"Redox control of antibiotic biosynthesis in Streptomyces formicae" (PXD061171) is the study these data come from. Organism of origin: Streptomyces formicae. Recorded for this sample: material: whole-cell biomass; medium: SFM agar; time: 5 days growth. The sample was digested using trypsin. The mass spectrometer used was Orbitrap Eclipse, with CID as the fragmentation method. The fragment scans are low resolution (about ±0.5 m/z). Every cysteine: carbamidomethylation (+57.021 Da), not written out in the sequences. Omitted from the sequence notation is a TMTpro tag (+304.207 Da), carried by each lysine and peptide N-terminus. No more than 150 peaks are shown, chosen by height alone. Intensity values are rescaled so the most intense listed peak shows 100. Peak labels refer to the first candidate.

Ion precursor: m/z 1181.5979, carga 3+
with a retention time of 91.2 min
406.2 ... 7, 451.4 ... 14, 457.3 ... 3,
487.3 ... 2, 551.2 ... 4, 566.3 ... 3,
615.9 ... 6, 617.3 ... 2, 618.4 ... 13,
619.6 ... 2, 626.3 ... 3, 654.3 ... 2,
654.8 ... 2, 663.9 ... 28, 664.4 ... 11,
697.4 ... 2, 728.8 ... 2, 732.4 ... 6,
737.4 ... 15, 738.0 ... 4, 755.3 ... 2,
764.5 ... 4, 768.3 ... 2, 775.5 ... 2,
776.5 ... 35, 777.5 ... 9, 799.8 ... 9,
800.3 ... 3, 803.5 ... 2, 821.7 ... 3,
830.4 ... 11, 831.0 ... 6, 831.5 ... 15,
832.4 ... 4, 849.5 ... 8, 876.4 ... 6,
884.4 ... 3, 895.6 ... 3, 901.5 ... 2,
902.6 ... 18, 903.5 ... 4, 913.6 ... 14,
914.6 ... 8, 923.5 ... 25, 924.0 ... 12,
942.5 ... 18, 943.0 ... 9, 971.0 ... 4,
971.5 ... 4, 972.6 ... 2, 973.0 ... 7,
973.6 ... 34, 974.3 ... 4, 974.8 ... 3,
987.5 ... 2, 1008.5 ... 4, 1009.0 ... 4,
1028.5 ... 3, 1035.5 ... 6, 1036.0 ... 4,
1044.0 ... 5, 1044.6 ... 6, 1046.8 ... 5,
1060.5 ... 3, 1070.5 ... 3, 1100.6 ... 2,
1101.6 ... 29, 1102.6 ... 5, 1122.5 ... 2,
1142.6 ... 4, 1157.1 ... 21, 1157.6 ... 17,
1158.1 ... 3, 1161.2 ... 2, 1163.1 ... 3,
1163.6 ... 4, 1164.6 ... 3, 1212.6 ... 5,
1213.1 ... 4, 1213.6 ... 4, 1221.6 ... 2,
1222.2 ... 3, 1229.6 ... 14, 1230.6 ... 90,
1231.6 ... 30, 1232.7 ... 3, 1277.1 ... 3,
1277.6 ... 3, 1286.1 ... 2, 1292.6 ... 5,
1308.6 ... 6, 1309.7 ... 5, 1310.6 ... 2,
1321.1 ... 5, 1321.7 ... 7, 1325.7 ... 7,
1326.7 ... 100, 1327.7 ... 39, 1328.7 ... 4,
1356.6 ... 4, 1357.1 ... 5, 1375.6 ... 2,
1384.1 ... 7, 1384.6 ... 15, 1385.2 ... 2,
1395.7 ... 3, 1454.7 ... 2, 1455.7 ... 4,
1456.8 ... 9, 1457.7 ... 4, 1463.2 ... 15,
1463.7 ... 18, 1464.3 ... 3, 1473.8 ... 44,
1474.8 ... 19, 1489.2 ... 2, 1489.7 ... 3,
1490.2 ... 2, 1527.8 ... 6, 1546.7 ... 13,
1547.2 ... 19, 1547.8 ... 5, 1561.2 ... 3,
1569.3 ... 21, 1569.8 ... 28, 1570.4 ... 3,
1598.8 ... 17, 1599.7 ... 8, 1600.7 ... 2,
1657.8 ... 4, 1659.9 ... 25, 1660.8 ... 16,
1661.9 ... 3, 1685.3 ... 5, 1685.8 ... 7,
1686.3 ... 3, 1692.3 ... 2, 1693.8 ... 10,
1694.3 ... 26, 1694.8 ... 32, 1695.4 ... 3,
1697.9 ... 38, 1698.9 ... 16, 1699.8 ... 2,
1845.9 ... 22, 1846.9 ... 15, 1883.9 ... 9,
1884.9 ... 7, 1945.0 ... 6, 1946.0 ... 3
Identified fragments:
y1: 451.4
y2: 566.3
y4: 776.5
y5: 913.6
y6: 1028.5
y7: 1142.6
y8: 1229.6
y9: 1326.7
y9^2: 663.9
y10: 1473.8
y10^2: 737.4
y11: 1659.9
y11^2: 830.4
y12: 1845.9
y12^2: 923.5
y13: 1945.0
y13^2: 973.0
y17^2: 1157.1
y18^2: 1221.6
y20^2: 1321.1
y21^2: 1356.6
y24^2: 1463.7
y26^2: 1569.3
b1: 406.2
b3: 618.4
b5: 732.4
b6: 831.5
b7: 902.6
b8: 973.6
b9: 1101.6
b10: 1230.6
b12: 1456.8
b13: 1527.8
b14: 1598.8
b14^2: 799.8
b15: 1697.9
b15^2: 849.5
b16: 1883.9
b16^2: 942.5
b23^2: 1384.6
b26^2: 1547.2
y5-H2O: 895.6
b3 iso1: 619.6
y4 iso1: 777.5
b6 iso1: 832.4
b7 iso1: 903.5
y5 iso1: 914.6
b9 iso1: 1102.6
b10 iso1: 1231.6
b12 iso1: 1457.7
y10 iso1: 1474.8
b14 iso1: 1599.7
y11 iso1: 1660.8
b15 iso1: 1698.9
y12 iso1: 1846.9
b16 iso1: 1884.9
y13 iso1: 1946.0
Suggested sequence: TPDGGVAAQEPEAAVWWFPSNDHPLDK, probability 0.99
Modifications: only the fixed ones; Elemental formula: C149[13C]14H238N36[15N]4O48; Backbone bonds with an ion: 22 of 26; Species: Streptomyces formicae; Neutral mass: 3541.772 Da; Order taken from the database: P2-D3, P11-E12, P24-L25